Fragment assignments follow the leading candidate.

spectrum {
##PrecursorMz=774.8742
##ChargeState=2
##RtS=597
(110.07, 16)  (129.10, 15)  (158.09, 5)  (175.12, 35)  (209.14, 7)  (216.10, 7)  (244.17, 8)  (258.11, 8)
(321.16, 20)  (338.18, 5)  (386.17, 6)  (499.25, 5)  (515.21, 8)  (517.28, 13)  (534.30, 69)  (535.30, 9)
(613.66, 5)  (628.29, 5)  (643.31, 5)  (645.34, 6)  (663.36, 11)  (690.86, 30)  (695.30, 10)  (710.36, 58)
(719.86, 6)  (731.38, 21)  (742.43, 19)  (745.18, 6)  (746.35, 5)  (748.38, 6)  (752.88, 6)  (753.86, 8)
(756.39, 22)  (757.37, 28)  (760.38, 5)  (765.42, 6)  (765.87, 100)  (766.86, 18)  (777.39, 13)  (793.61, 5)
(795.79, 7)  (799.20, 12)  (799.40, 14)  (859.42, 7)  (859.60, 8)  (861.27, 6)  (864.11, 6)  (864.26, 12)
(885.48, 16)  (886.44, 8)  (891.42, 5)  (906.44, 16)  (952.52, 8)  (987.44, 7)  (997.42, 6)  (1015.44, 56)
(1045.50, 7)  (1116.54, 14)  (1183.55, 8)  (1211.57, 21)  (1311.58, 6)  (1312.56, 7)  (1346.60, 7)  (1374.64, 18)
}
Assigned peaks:
y1-NH3	158.09
y1	175.12
internal SQ	216.10
y2-NH3	321.16
y2	338.18
y4-NH3	517.28
y4	534.30
b6	643.31
y5-H2O	645.34
y5	663.36
y12^2	710.36
y6-NH3	760.38
prec-H2O^2	765.87
y6	777.39
y7	906.44
a9	987.44
b9-H2O	997.42
b9	1015.44
y8-NH3	1045.50
y9-NH3	1116.54
b11	1211.57
b12	1374.64
Proposed peptide: EASQARENEPVYR
P(correct): 99%
PTMs: none | Elemental formula: C64H101N21O24 | Calculated monoisotopic mass: 1547.7328 Da | Intensity explained: 54% | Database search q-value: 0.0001 | Protein: Multifunctional fusion protein (msrB, B2UQK3) | Organism: Akkermansia muciniphila | Observed mass: 1547.734 Da | Order taken from the database: A2-R6, P10-V11

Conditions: Sample organism: Akkermansia muciniphila ATCC BAA-835. The sample: strain: MucT (ATCC BAA-835); material: cells; medium: basal medium; treatment: vehicle control; time: 12 h. Digest: trypsin. These are HCD spectra acquired on Orbitrap Exploris 480.